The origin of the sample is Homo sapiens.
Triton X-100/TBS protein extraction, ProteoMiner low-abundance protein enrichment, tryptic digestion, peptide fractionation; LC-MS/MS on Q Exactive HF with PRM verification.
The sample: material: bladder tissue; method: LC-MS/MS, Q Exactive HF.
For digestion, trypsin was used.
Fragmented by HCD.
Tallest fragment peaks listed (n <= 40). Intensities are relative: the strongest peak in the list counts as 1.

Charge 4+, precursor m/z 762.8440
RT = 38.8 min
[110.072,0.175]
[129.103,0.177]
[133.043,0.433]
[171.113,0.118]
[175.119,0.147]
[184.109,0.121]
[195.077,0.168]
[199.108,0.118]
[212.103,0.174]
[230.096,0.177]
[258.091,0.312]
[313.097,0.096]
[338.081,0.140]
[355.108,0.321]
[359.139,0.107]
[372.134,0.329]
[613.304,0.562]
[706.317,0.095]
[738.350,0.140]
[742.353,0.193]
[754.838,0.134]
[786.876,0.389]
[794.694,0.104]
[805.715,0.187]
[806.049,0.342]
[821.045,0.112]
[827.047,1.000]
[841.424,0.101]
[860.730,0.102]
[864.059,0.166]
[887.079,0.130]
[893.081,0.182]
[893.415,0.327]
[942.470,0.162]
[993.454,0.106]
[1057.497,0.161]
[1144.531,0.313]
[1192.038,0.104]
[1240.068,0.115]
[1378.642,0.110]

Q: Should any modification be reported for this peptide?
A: Yes, the peptide has carbamidomethylation on C3 and oxidation on M12.

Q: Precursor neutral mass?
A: 3047.347 Da [(m/z − 1.00728) × 4].

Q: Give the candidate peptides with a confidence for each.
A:
1. NPC[Carbamidomethyl]PTPPYHHQM[Oxidation]PPPHSDTVEFYQR, near certain, 99%

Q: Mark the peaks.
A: 110.072 is H immonium, 133.043 is C(cam) immonium, 171.113 is int(PT-CO), 175.119 is y1, 184.109 is a2, 195.077 is b2-NH3, 199.108 is int(PT), 212.103 is b2, 230.096 is int(PC[Carbamidomethyl]-CO), 258.091 is int(PC[Carbamidomethyl]), 355.108 is b3-NH3, 359.139 is int(C[Carbamidomethyl]PT), 372.134 is b3, 613.304 is y4, 738.350 is y12++, 742.353 is y5, 786.876 is y13++, 794.694 is y19+++, 827.047 is y20+++, 841.424 is y6, 860.730 is y21+++, 893.081 is y22+++, 893.415 is y22+++ M+1, 942.470 is y7, 1057.497 is y8, 1144.531 is y9, 1240.068 is y20++, 1378.642 is y11